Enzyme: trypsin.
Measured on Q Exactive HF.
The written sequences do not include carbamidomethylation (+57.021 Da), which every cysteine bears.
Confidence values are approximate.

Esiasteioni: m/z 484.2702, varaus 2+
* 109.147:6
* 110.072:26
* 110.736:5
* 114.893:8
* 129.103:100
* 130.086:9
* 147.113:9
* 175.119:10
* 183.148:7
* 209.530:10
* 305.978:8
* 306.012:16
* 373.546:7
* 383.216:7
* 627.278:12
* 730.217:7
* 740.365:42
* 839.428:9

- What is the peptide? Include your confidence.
  KVLEDAHR
P(correct): 99%

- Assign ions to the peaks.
  y6 = 740.365, immonium H = 110.072, y5 = 627.278, y1 = 175.119, y7 = 839.428, y3 = 383.216

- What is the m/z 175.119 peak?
  What appears at m/z 175.119 is y1, namely the last residue (R), charge 1+.

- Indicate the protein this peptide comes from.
  Uncharacterized protein C1orf50 (C1orf50, Q9BV19), residues 94 to 101.